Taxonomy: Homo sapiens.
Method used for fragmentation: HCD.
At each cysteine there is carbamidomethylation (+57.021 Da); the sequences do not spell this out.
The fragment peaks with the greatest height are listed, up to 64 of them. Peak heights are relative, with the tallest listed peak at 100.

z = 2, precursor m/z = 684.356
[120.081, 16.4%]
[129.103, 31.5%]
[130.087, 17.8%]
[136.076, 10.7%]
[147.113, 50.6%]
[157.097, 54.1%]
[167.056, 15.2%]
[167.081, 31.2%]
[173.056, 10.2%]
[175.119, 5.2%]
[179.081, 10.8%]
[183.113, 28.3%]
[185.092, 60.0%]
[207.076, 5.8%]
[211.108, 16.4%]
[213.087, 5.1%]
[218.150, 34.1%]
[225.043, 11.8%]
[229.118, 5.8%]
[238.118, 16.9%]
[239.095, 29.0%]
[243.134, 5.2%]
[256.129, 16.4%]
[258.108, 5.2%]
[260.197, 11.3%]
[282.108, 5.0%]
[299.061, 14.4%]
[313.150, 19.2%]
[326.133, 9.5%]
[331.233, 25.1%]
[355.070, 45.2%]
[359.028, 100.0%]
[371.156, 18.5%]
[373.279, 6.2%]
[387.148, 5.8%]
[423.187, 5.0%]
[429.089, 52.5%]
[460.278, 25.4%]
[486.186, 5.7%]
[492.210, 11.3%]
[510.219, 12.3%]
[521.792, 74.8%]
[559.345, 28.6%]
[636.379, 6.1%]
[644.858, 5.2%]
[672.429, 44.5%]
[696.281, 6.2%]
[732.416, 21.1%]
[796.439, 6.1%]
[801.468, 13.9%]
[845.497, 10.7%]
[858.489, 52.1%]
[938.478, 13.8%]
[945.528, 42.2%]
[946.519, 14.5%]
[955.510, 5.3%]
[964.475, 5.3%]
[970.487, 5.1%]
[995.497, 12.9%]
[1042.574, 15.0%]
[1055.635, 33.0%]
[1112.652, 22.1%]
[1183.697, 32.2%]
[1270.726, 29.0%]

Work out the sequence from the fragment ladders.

For the precursor at m/z 684.356 in charge state 2+, the neutral mass is 1366.697 Da.

The y-ion series, read from the C-terminus, with a start of 19.018 (water plus a proton):
y1 147.113: +128.095 = K
y2 218.150: +71.037 = A
y3 331.233: +113.083 = L/I
y4 460.278: +129.045 = E
y5 559.345: +99.067 = V
y6 672.429: +113.084 = L/I
y7 801.468: +129.039 = E
y8 858.489: +57.021 = G
y9 945.528: +87.039 = S
y10 1042.574: +97.046 = P
The whole peptide (MH+) lies 325.13 above the last y ion, matching an unassigned stretch

b series, read from the N-terminus, beginning at a proton (1.007):
b ion 211.108: +210.101 = an unassigned stretch
b ion 326.133: +115.025 = D
b ion 423.187: +97.054 = P
b ion 510.219: +87.032 = S
b ion 696.281: +186.062 = perhaps W, or A + D, or E + G (order unknown)

From these steps alone: [gap 210.101]DPSGELVELAK. I and L are not distinguished.

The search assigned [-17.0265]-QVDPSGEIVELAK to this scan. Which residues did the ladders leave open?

The gap of 210.101 is [-17.0265]-QV, calculated 210.100.
The whole peptide comes to 1366.698 Da, against 1366.697 measured.

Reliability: 0.99
Fragment annotation:
m/z 147.113: y(1)+
m/z 218.150: y(2)+
m/z 331.233: y(3)+
m/z 460.278: y(4)+
m/z 559.345: y(5)+
m/z 672.429: y(6)+
m/z 801.468: y(7)+
m/z 858.489: y(8)+
m/z 945.528: y(9)+
m/z 1042.574: y(10)+
m/z 521.792: y(10)++
m/z 211.108: b(2)+
m/z 326.133: b(3)+
m/z 423.187: b(4)+
m/z 510.219: b(5)+
m/z 696.281: b(7)+
m/z 129.103: y(1)-H2O+
m/z 130.087: y(1)-NH3+
m/z 492.210: b(5)-H2O+
m/z 183.113: a(2)+
m/z 371.156: internal PSGE
Likely interfering peptide: PSAGPLLTEELIK/2 at m/z 684.39, with b(2)+ 185.092, b(3)+ 256.129, y(2)+ 260.197, b(4)+ 313.150, y(3)+ 373.279, y(6)+ 732.416, y(7)+ 845.497, b(10)+ 995.497, y(9)+ 1055.635, y(10)+ 1112.652, y(11)+ 1183.697, y(12)+ 1270.726